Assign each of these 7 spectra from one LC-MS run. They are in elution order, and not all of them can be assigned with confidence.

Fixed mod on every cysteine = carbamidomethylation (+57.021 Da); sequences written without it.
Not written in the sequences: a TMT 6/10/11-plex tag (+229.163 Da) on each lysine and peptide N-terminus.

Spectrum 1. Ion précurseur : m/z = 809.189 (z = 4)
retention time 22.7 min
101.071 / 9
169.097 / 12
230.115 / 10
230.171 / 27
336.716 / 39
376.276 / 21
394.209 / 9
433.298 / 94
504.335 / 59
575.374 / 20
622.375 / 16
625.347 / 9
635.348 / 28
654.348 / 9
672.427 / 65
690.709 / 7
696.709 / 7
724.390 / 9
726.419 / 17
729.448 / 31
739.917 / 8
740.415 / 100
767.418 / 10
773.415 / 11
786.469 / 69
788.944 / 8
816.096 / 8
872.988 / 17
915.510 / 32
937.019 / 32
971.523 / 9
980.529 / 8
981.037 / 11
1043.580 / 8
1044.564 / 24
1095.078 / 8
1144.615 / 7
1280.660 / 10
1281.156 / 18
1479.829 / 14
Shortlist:
  TEGHEEKPLPPAQSQTQEGGPAAGK selected as M+2, 0.99
Modifications: only the fixed ones; Bond coverage: 17 of 24
Matched peaks:
101.071 / 9 "imm(Q)"
169.097 / 12 "internal PA"
230.115 / 10 "internal QT"
230.171 / 27 "intact tag"
336.716 / 39 "y5(2+)"
376.276 / 21 "y1"
394.209 / 9 "internal PPAQ"
433.298 / 94 "y2"
504.335 / 59 "y3"
575.374 / 20 "y4"
622.375 / 16 "n/a"
625.347 / 9 "n/a"
635.348 / 28 "b7(2+)"
654.348 / 9 "b4"
672.427 / 65 "y5"
690.709 / 7 "n/a"
696.709 / 7 "b15(3+)"
724.390 / 9 "n/a"
726.419 / 17 "n/a"
729.448 / 31 "y6"
739.917 / 8 "n/a"
740.415 / 100 "b9(2+)"
767.418 / 10 "n/a"
773.415 / 11 "n/a"
786.469 / 69 "y7"
788.944 / 8 "b10(2+)"
816.096 / 8 "b18(3+)"
872.988 / 17 "b12(2+)"
915.510 / 32 "y8"
937.019 / 32 "b13(2+)"
971.523 / 9 "b14-18(2+)"
980.529 / 8 "b14(2+)"
981.037 / 11 "b14(2+) M+1"
1043.580 / 8 "y9"
1044.564 / 24 "b15(2+)"
1095.078 / 8 "b16(2+)"
1144.615 / 7 "y10"
1280.660 / 10 "b20(2+)"
1281.156 / 18 "b20(2+) M+1"
1479.829 / 14 "b9"

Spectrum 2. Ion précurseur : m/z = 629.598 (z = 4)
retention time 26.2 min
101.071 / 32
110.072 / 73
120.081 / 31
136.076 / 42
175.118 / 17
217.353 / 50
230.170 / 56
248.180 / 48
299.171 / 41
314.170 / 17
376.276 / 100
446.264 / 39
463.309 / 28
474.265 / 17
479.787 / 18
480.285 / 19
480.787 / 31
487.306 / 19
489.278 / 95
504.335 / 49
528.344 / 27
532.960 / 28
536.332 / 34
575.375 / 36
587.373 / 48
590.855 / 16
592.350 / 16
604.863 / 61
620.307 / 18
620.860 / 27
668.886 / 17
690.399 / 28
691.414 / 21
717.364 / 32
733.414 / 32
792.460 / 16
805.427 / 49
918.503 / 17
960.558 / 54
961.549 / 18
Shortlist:
  KQNELHQEMLDDAQK selected as M+1, 0.99
Modifications: only the fixed ones; Bond coverage: 11 of 14
Matched peaks:
101.071 / 32 "imm(Q)"
110.072 / 73 "imm(H)"
120.081 / 31 "n/a"
136.076 / 42 "n/a"
175.118 / 17 "n/a"
217.353 / 50 "n/a"
230.170 / 56 "intact tag"
248.180 / 48 "n/a"
299.171 / 41 "n/a"
314.170 / 17 "n/a"
376.276 / 100 "y1"
446.264 / 39 "b7(3+)"
463.309 / 28 "n/a"
474.265 / 17 "n/a"
479.787 / 18 "b4(2+)"
480.285 / 19 "b4(2+) M+1"
480.787 / 31 "n/a"
487.306 / 19 "y2-17"
489.278 / 95 "b8(3+)"
504.335 / 49 "y2"
528.344 / 27 "n/a"
532.960 / 28 "b9(3+)"
536.332 / 34 "b5(2+)"
575.375 / 36 "y3"
587.373 / 48 "n/a"
590.855 / 16 "n/a"
592.350 / 16 "n/a"
604.863 / 61 "b6(2+)"
620.307 / 18 "n/a"
620.860 / 27 "n/a"
668.886 / 17 "b7(2+)"
690.399 / 28 "y4"
691.414 / 21 "n/a"
717.364 / 32 "n/a"
733.414 / 32 "b8(2+)"
792.460 / 16 "n/a"
805.427 / 49 "y5"
918.503 / 17 "y6"
960.558 / 54 "n/a"
961.549 / 18 "n/a"

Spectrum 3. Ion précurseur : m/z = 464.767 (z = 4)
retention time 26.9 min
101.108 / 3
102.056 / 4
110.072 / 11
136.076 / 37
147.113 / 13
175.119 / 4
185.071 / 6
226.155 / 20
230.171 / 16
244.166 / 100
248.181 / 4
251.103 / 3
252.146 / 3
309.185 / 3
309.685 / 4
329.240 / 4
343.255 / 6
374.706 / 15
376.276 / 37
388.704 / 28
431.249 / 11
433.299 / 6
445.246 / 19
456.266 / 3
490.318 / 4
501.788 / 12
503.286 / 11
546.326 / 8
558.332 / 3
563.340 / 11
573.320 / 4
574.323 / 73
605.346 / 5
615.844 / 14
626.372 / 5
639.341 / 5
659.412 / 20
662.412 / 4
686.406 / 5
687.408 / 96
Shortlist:
  TNHGHILLDYSK, 0.99
Modifications: only the fixed ones; Bond coverage: 7 of 11; Specificity: one end was not made by the enzyme
Matched peaks:
101.108 / 3 "n/a"
102.056 / 4 "n/a"
110.072 / 11 "imm(H)"
136.076 / 37 "imm(Y)"
147.113 / 13 "n/a"
175.119 / 4 "n/a"
185.071 / 6 "n/a"
226.155 / 20 "n/a"
230.171 / 16 "intact tag"
244.166 / 100 "n/a"
248.181 / 4 "n/a"
251.103 / 3 "n/a"
252.146 / 3 "n/a"
309.185 / 3 "n/a"
309.685 / 4 "n/a"
329.240 / 4 "n/a"
343.255 / 6 "n/a"
374.706 / 15 "n/a"
376.276 / 37 "y1"
388.704 / 28 "b5(2+)"
431.249 / 11 "n/a"
433.299 / 6 "n/a"
445.246 / 19 "b6(2+)"
456.266 / 3 "n/a"
490.318 / 4 "n/a"
501.788 / 12 "b7(2+)"
503.286 / 11 "n/a"
546.326 / 8 "n/a"
558.332 / 3 "b8(2+)"
563.340 / 11 "n/a"
573.320 / 4 "n/a"
574.323 / 73 "n/a"
605.346 / 5 "n/a"
615.844 / 14 "b9(2+)"
626.372 / 5 "y3"
639.341 / 5 "b4"
659.412 / 20 "n/a"
662.412 / 4 "n/a"
686.406 / 5 "n/a"
687.408 / 96 "n/a"

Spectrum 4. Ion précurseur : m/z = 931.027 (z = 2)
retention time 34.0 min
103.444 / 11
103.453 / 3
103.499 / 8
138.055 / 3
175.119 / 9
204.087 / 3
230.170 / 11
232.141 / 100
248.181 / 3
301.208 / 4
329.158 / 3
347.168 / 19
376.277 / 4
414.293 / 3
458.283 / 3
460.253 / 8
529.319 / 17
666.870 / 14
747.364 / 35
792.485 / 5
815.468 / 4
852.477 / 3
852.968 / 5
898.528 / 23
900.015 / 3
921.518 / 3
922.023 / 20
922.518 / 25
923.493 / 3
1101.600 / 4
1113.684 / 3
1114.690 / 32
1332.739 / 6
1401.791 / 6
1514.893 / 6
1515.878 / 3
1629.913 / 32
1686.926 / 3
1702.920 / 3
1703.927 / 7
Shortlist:
  ALDKLDGTEIN[+0.9840]GR, 0.99
Modifications: deamidation on N11; Bond coverage: 8 of 12
Matched peaks:
103.444 / 11 "n/a"
103.453 / 3 "n/a"
103.499 / 8 "n/a"
138.055 / 3 "n/a"
175.119 / 9 "y1"
204.087 / 3 "n/a"
230.170 / 11 "intact tag"
232.141 / 100 "y2"
248.181 / 3 "n/a"
301.208 / 4 "b1"
329.158 / 3 "y3-18"
347.168 / 19 "y3"
376.277 / 4 "n/a"
414.293 / 3 "b2"
458.283 / 3 "n/a"
460.253 / 8 "y4"
529.319 / 17 "b3"
666.870 / 14 "y10(2+)"
747.364 / 35 "y7"
792.485 / 5 "n/a"
815.468 / 4 "b11(2+)"
852.477 / 3 "n/a"
852.968 / 5 "n/a"
898.528 / 23 "n/a"
900.015 / 3 "n/a"
921.518 / 3 "n/a"
922.023 / 20 "p-18(2+)"
922.518 / 25 "p-17(2+)"
923.493 / 3 "n/a"
1101.600 / 4 "n/a"
1113.684 / 3 "n/a"
1114.690 / 32 "b6"
1332.739 / 6 "y10"
1401.791 / 6 "b9"
1514.893 / 6 "b10"
1515.878 / 3 "n/a"
1629.913 / 32 "b11"
1686.926 / 3 "b12"
1702.920 / 3 "n/a"
1703.927 / 7 "n/a"

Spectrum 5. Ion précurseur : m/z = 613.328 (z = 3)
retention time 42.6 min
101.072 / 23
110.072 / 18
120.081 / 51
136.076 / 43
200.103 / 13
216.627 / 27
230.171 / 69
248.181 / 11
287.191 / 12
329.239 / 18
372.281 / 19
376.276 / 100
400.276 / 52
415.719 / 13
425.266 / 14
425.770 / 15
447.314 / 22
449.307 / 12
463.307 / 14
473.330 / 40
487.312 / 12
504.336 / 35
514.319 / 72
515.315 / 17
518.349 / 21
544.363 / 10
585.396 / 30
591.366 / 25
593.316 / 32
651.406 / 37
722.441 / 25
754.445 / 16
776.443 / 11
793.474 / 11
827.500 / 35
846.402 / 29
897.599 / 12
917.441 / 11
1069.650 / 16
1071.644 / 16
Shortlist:
  EFT[-18.0106]PCAQAAFQK, 0.65
  E[-18.0106]FTPCAQAAFQK, 0.20
  other, 0.15
Matched peaks under the best match:
101.072 / 23 "imm(Q)"
110.072 / 18 "n/a"
120.081 / 51 "imm(F)"
136.076 / 43 "n/a"
200.103 / 13 "n/a"
216.627 / 27 "n/a"
230.171 / 69 "intact tag"
248.181 / 11 "n/a"
287.191 / 12 "n/a"
329.239 / 18 "n/a"
372.281 / 19 "n/a"
376.276 / 100 "y1"
400.276 / 52 "n/a"
415.719 / 13 "n/a"
425.266 / 14 "n/a"
425.770 / 15 "n/a"
447.314 / 22 "n/a"
449.307 / 12 "n/a"
463.307 / 14 "n/a"
473.330 / 40 "n/a"
487.312 / 12 "y2-17"
504.336 / 35 "y2"
514.319 / 72 "n/a"
515.315 / 17 "n/a"
518.349 / 21 "n/a"
544.363 / 10 "n/a"
585.396 / 30 "n/a"
591.366 / 25 "n/a"
593.316 / 32 "n/a"
651.406 / 37 "y3"
722.441 / 25 "y4"
754.445 / 16 "n/a"
776.443 / 11 "n/a"
793.474 / 11 "y5"
827.500 / 35 "n/a"
846.402 / 29 "b5"
897.599 / 12 "n/a"
917.441 / 11 "b6"
1069.650 / 16 "n/a"
1071.644 / 16 "n/a"

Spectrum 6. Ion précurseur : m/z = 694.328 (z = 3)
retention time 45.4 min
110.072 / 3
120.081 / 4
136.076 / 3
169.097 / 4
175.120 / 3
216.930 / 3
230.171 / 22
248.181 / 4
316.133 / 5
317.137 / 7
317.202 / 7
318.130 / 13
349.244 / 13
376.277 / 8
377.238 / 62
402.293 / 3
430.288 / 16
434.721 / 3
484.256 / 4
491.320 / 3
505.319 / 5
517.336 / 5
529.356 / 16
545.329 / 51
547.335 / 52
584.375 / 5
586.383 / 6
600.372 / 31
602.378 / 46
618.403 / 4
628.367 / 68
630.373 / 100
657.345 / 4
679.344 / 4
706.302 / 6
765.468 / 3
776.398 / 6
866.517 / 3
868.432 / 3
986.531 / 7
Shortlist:
  CSGGDCQTPLPELFDR, 0.70
  other, 0.30
Matched peaks:
110.072 / 3 "n/a"
120.081 / 4 "imm(F)"
136.076 / 3 "n/a"
169.097 / 4 "n/a"
175.120 / 3 "y1"
216.930 / 3 "n/a"
230.171 / 22 "intact tag"
248.181 / 4 "n/a"
316.133 / 5 "n/a"
317.137 / 7 "n/a"
317.202 / 7 "n/a"
318.130 / 13 "n/a"
349.244 / 13 "n/a"
376.277 / 8 "n/a"
377.238 / 62 "n/a"
402.293 / 3 "n/a"
430.288 / 16 "n/a"
434.721 / 3 "n/a"
484.256 / 4 "n/a"
491.320 / 3 "n/a"
505.319 / 5 "n/a"
517.336 / 5 "n/a"
529.356 / 16 "n/a"
545.329 / 51 "n/a"
547.335 / 52 "n/a"
584.375 / 5 "n/a"
586.383 / 6 "n/a"
600.372 / 31 "n/a"
602.378 / 46 "n/a"
618.403 / 4 "n/a"
628.367 / 68 "n/a"
630.373 / 100 "n/a"
657.345 / 4 "n/a"
679.344 / 4 "y5"
706.302 / 6 "b5"
765.468 / 3 "n/a"
776.398 / 6 "y6"
866.517 / 3 "n/a"
868.432 / 3 "n/a"
986.531 / 7 "y8"

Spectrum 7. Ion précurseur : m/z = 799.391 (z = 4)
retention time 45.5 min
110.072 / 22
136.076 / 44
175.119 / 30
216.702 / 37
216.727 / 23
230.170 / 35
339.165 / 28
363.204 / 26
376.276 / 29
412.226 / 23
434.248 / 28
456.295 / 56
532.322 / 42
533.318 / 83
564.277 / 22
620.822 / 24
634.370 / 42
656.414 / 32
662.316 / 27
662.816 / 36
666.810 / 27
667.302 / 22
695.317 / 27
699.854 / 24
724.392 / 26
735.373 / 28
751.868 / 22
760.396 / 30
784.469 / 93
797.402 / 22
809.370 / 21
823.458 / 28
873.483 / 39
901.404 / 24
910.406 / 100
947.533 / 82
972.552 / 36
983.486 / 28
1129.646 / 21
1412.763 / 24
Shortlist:
  ETEAHVCFEGLDSDPTGTAYGASIPLAR selected as M+1, 0.90
Modifications: only the fixed ones; Bond coverage: 11 of 27
Matched peaks:
110.072 / 22 "imm(H)"
136.076 / 44 "imm(Y)"
175.119 / 30 "y1"
216.702 / 37 "n/a"
216.727 / 23 "n/a"
230.170 / 35 "intact tag"
339.165 / 28 "n/a"
363.204 / 26 "n/a"
376.276 / 29 "n/a"
412.226 / 23 "n/a"
434.248 / 28 "n/a"
456.295 / 56 "y4"
532.322 / 42 "n/a"
533.318 / 83 "n/a"
564.277 / 22 "n/a"
620.822 / 24 "n/a"
634.370 / 42 "n/a"
656.414 / 32 "y6"
662.316 / 27 "n/a"
662.816 / 36 "n/a"
666.810 / 27 "b9(2+)"
667.302 / 22 "n/a"
695.317 / 27 "b10(2+)"
699.854 / 24 "n/a"
724.392 / 26 "n/a"
735.373 / 28 "n/a"
751.868 / 22 "b11(2+)"
760.396 / 30 "n/a"
784.469 / 93 "y8"
797.402 / 22 "b5"
809.370 / 21 "b12(2+)"
823.458 / 28 "n/a"
873.483 / 39 "n/a"
901.404 / 24 "b14-18(2+)"
910.406 / 100 "b14(2+)"
947.533 / 82 "y9"
972.552 / 36 "n/a"
983.486 / 28 "n/a"
1129.646 / 21 "n/a"
1412.763 / 24 "n/a"

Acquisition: In terms of species, the sample is from Rattus norvegicus. Sample conditions: material: adenohypophysis; multiplexed conditions: negative control and GnRH (gonadorelin) treated. Enzyme: trypsin. For these measurements the instrument was Q Exactive HF and fragmentation was done by HCD.